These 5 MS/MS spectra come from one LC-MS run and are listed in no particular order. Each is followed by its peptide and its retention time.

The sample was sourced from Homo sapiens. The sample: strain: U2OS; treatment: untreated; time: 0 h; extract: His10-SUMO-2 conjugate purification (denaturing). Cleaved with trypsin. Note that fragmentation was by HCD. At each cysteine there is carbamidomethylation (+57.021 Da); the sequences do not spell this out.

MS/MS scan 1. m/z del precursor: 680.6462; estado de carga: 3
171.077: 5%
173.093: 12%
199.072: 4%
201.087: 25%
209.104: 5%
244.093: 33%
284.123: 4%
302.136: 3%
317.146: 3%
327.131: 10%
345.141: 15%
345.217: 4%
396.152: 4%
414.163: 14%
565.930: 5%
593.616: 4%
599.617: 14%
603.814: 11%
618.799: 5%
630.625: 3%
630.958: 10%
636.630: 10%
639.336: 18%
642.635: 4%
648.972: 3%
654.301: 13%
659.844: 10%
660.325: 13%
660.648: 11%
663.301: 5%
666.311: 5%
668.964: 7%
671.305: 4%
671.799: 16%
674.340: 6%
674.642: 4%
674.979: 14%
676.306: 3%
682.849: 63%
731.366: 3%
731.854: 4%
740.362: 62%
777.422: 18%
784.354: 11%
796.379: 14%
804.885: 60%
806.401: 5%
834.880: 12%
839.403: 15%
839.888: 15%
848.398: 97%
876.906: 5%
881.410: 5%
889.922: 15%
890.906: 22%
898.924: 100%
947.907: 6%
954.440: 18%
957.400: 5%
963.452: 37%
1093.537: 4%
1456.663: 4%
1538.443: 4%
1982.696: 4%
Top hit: [+43.0058]-AETSEDSASRGETTGRSQK (99%)
Peaks accounted for:
171.077: 5% ?
173.093: 12% y3-NH3²⁺
199.072: 4% ?
201.087: 25% ?
209.104: 5% ?
244.093: 33% b2
284.123: 4% ?
302.136: 3% ?
317.146: 3% a3
327.131: 10% b3-H2O
345.141: 15% b3
345.217: 4% ?
396.152: 4% ?
414.163: 14% b4-H2O
565.930: 5% ?
593.616: 4% ?
599.617: 14% y17³⁺
603.814: 11% y11²⁺
618.799: 5% ?
630.625: 3% ?
630.958: 10% ?
636.630: 10% ?
639.336: 18% y12²⁺
642.635: 4% y18³⁺
648.972: 3% ?
654.301: 13% ?
659.844: 10% ?
660.325: 13% ?
660.648: 11% ?
663.301: 5% ?
666.311: 5% ?
668.964: 7% ?
671.305: 4% ?
671.799: 16% ?
674.340: 6% y13-NH3²⁺
674.642: 4% prec-H2O³⁺
674.979: 14% ?
676.306: 3% ?
682.849: 63% y13²⁺
731.366: 3% ?
731.854: 4% y14-NH3²⁺
740.362: 62% y14²⁺
777.422: 18% y7
784.354: 11% ?
796.379: 14% ?
804.885: 60% y15²⁺
806.401: 5% ?
834.880: 12% ?
839.403: 15% ?
839.888: 15% y16-NH3²⁺
848.398: 97% y16²⁺
876.906: 5% ?
881.410: 5% ?
889.922: 15% y17-H2O²⁺
890.906: 22% ?
898.924: 100% y17²⁺
947.907: 6% ?
954.440: 18% y18-H2O²⁺
957.400: 5% ?
963.452: 37% y18²⁺
1093.537: 4% ?
1456.663: 4% ?
1538.443: 4% ?
1982.696: 4% ?
Retention time: 16.8 min

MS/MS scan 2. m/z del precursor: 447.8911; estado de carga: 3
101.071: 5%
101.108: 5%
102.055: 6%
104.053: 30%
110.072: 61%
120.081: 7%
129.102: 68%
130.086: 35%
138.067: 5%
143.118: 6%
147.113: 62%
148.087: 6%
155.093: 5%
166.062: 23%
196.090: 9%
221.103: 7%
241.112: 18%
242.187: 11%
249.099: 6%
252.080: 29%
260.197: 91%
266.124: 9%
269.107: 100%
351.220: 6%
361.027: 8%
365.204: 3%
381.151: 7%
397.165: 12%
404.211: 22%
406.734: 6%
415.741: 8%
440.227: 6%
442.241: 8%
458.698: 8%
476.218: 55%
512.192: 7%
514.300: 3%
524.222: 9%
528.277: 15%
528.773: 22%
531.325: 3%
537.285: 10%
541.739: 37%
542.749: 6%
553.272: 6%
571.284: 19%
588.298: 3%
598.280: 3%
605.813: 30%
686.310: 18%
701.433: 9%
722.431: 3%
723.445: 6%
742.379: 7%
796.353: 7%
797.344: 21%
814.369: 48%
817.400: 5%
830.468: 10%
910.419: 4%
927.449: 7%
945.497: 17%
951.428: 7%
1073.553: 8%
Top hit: MHQDEGLRDLK (99%)
Peaks accounted for:
101.071: 5% imm(Q)
101.108: 5% imm(K)
102.055: 6% imm(E)
104.053: 30% imm(M)
110.072: 61% imm(H)
120.081: 7% ?
129.102: 68% y1-H2O
130.086: 35% y1-NH3
138.067: 5% ?
143.118: 6% ?
147.113: 62% y1
148.087: 6% ?
155.093: 5% ?
166.062: 23% ?
196.090: 9% ?
221.103: 7% ?
241.112: 18% a2
242.187: 11% y2-H2O
249.099: 6% ?
252.080: 29% ?
260.197: 91% y2
266.124: 9% int(HQ)
269.107: 100% b2
351.220: 6% y6²⁺
361.027: 8% ?
365.204: 3% ?
381.151: 7% int(HQD)
397.165: 12% b3
404.211: 22% y10³⁺
406.734: 6% y7-H2O²⁺
415.741: 8% y7²⁺
440.227: 6% ?
442.241: 8% int(GLRD)
458.698: 8% ?
476.218: 55% ?
512.192: 7% b4
514.300: 3% y4-NH3
524.222: 9% ?
528.277: 15% y9-H2O²⁺
528.773: 22% y9-NH3²⁺
531.325: 3% y4
537.285: 10% y9²⁺
541.739: 37% b9²⁺
542.749: 6% ?
553.272: 6% ?
571.284: 19% ?
588.298: 3% ?
598.280: 3% b10²⁺
605.813: 30% y10²⁺
686.310: 18% ?
701.433: 9% y6
722.431: 3% ?
723.445: 6% ?
742.379: 7% ?
796.353: 7% ?
797.344: 21% ?
814.369: 48% ?
817.400: 5% ?
830.468: 10% y7
910.419: 4% ?
927.449: 7% ?
945.497: 17% y8
951.428: 7% ?
1073.553: 8% y9
Retention time: 23.3 min

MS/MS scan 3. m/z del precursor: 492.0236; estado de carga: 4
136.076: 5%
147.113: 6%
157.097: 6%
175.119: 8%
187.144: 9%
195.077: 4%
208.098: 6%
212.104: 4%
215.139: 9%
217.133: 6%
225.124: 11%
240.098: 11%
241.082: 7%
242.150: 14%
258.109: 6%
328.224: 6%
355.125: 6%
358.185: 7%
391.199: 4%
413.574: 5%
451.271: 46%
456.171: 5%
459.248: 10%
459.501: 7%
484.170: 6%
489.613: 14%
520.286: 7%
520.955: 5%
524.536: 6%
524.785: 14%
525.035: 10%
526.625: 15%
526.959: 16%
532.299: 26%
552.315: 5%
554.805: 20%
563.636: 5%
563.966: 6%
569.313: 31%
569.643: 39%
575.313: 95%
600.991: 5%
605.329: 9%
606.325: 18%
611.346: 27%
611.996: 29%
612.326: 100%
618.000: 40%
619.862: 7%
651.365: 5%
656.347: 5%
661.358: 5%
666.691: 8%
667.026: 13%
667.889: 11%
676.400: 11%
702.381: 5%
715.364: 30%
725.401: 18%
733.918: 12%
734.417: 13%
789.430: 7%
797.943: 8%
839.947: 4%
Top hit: IQEQDIINFRRTLYR (99%)
Peaks accounted for:
136.076: 5% imm(Y)
147.113: 6% ?
157.097: 6% ?
175.119: 8% y1
187.144: 9% int(TL-CO)
195.077: 4% ?
208.098: 6% ?
212.104: 4% ?
215.139: 9% int(TL)
217.133: 6% ?
225.124: 11% b2-NH3
240.098: 11% int(QE-H2O)
241.082: 7% ?
242.150: 14% b2
258.109: 6% int(QE)
328.224: 6% ?
355.125: 6% ?
358.185: 7% ?
391.199: 4% ?
413.574: 5% y9³⁺
451.271: 46% y3
456.171: 5% ?
459.248: 10% ?
459.501: 7% ?
484.170: 6% ?
489.613: 14% y11³⁺
520.286: 7% ?
520.955: 5% ?
524.536: 6% ?
524.785: 14% ?
525.035: 10% ?
526.625: 15% ?
526.959: 16% ?
532.299: 26% y12³⁺
552.315: 5% y4
554.805: 20% y8-NH3²⁺
563.636: 5% ?
563.966: 6% ?
569.313: 31% ?
569.643: 39% ?
575.313: 95% y13³⁺
600.991: 5% ?
605.329: 9% ?
606.325: 18% ?
611.346: 27% y9-NH3²⁺
611.996: 29% ?
612.326: 100% ?
618.000: 40% y14³⁺
619.862: 7% y9²⁺
651.365: 5% ?
656.347: 5% ?
661.358: 5% ?
666.691: 8% ?
667.026: 13% ?
667.889: 11% y10-NH3²⁺
676.400: 11% y10²⁺
702.381: 5% ?
715.364: 30% ?
725.401: 18% y11-NH3²⁺
733.918: 12% y11²⁺
734.417: 13% y11²⁺ iso1
789.430: 7% y12-NH3²⁺
797.943: 8% y12²⁺
839.947: 4% ?
Retention time: 59.3 min

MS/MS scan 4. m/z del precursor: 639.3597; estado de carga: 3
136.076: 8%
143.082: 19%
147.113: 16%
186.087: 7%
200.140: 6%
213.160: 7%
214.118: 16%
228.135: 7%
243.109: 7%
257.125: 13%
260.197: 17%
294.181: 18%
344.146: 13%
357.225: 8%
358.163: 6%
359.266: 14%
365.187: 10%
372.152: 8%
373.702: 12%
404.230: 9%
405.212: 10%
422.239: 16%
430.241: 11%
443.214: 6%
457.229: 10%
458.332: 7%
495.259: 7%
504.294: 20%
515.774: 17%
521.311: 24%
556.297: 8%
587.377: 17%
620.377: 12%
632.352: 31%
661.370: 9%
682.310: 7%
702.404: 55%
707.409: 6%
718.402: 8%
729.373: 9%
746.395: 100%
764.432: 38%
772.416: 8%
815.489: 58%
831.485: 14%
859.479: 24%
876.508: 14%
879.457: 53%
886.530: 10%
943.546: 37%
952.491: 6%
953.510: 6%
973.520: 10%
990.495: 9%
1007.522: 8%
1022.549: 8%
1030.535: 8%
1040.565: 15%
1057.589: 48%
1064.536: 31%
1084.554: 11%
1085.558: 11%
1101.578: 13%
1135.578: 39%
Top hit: SRIFQNLNGALDEVVLK (99%)
Peaks accounted for:
136.076: 8% ?
143.082: 19% ?
147.113: 16% y1
186.087: 7% ?
200.140: 6% int(NL-CO)
213.160: 7% int(VL)
214.118: 16% ?
228.135: 7% int(NL)
243.109: 7% int(QN)
257.125: 13% ?
260.197: 17% y2
294.181: 18% ?
344.146: 13% int(DEV)
357.225: 8% b3
358.163: 6% int(LDE)
359.266: 14% y3
365.187: 10% b6-NH3²⁺
372.152: 8% ?
373.702: 12% b6²⁺
404.230: 9% ?
405.212: 10% ?
422.239: 16% ?
430.241: 11% b7²⁺
443.214: 6% int(DEVV)
457.229: 10% int(LDEV)
458.332: 7% y4
495.259: 7% ?
504.294: 20% b4
515.774: 17% b9²⁺
521.311: 24% ?
556.297: 8% ?
587.377: 17% y5
620.377: 12% ?
632.352: 31% b5
661.370: 9% ?
682.310: 7% ?
702.404: 55% y6
707.409: 6% ?
718.402: 8% a6
729.373: 9% b6-NH3
746.395: 100% b6
764.432: 38% ?
772.416: 8% ?
815.489: 58% y7
831.485: 14% a7
859.479: 24% b7
876.508: 14% ?
879.457: 53% ?
886.530: 10% y8
943.546: 37% y9
952.491: 6% ?
953.510: 6% ?
973.520: 10% b8
990.495: 9% ?
1007.522: 8% ?
1022.549: 8% ?
1030.535: 8% b9
1040.565: 15% y10-NH3
1057.589: 48% y10
1064.536: 31% ?
1084.554: 11% b10-NH3
1085.558: 11% b10-NH3 iso1
1101.578: 13% b10
1135.578: 39% ?
Retention time: 74.0 min

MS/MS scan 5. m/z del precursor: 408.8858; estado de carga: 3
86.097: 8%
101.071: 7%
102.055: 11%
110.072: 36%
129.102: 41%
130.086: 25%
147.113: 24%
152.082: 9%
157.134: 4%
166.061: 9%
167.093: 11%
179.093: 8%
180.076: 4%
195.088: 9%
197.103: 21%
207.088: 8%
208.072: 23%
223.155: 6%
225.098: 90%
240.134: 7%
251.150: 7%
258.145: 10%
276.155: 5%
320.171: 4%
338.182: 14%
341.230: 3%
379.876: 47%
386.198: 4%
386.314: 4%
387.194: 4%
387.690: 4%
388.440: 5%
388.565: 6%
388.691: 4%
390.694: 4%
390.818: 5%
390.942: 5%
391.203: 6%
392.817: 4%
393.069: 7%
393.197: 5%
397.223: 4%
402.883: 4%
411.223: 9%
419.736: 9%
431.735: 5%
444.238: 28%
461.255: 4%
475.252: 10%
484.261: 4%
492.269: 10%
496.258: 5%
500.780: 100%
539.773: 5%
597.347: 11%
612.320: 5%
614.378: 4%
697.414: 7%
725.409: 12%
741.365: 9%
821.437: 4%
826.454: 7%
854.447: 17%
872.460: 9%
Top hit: SHLARQQQEK (99%)
Peaks accounted for:
86.097: 8% imm(L/I)
101.071: 7% imm(Q)
102.055: 11% imm(E)
110.072: 36% imm(H)
129.102: 41% y1-H2O
130.086: 25% y1-NH3
147.113: 24% y1
152.082: 9% ?
157.134: 4% ?
166.061: 9% ?
167.093: 11% ?
179.093: 8% ?
180.076: 4% ?
195.088: 9% ?
197.103: 21% a2
207.088: 8% b2-H2O
208.072: 23% ?
223.155: 6% int(HL-CO)
225.098: 90% b2
240.134: 7% ?
251.150: 7% int(HL)
258.145: 10% y2-H2O
276.155: 5% y2
320.171: 4% b3-H2O
338.182: 14% b3
341.230: 3% int(LAR)
379.876: 47% y9³⁺
386.198: 4% ?
386.314: 4% ?
387.194: 4% ?
387.690: 4% ?
388.440: 5% ?
388.565: 6% ?
388.691: 4% ?
390.694: 4% ?
390.818: 5% ?
390.942: 5% ?
391.203: 6% ?
392.817: 4% ?
393.069: 7% ?
393.197: 5% ?
397.223: 4% ?
402.883: 4% prec-H2O³⁺
411.223: 9% b7²⁺
419.736: 9% ?
431.735: 5% ?
444.238: 28% y7²⁺
461.255: 4% ?
475.252: 10% b8²⁺
484.261: 4% int(ARQQ)
492.269: 10% y8-NH3²⁺
496.258: 5% ?
500.780: 100% y8²⁺
539.773: 5% b9²⁺
597.347: 11% ?
612.320: 5% ?
614.378: 4% ?
697.414: 7% ?
725.409: 12% ?
741.365: 9% ?
821.437: 4% b7
826.454: 7% ?
854.447: 17% ?
872.460: 9% ?
Retention time: 5.4 min